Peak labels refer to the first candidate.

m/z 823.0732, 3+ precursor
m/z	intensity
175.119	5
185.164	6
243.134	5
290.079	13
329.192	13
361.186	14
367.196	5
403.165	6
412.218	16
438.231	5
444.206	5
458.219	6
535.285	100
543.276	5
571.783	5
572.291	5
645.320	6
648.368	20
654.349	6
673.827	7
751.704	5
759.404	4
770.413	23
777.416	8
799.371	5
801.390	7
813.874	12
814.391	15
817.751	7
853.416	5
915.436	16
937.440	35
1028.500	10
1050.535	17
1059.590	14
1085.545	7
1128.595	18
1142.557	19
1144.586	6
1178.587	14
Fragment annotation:
367.20	y3
438.23	y4
535.29	y5
648.37	y6
777.42	y7
937.44	y8
1050.54	y9
1178.59	y11
329.19	b3
654.35	b6
801.39	b7
915.44	b9
458.22	b9(2+)
1028.50	b10
1085.55	b11
543.28	b11(2+)
1142.56	b12
571.78	b12(2+)
645.32	b13(2+)
673.83	b14(2+)
759.40	y7-H2O
243.13	int EI
290.08	int C[+57.0215]E
403.17	int LC[+57.0215]E
Sequence: TARPEVM[+15.9949]GGLGGFGALC[+57.0215]EIPAGYK
Estimated confidence: secure
Modifications: oxidation on M7 and carbamidomethylation on C17; Elemental formula: C108H171N29O33S2; Theoretical neutral mass: 2466.2036 Da; Precursor error: -2.3 ppm; Cleavages seen: 16 of 23; Protein's organism: Pseudomonas aeruginosa; Stretches of unproven order: T1-R3, P4-V6, G22-K24

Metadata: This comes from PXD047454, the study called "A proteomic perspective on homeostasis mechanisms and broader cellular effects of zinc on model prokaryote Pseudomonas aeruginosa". organism=Pseudomonas aeruginosa PAO1. Conditions of this sample: material: cells; medium: M9 minimal medium; time: 16 h (mid-log phase). The proteins had been digested by trypsin. Which instrument? Q Exactive.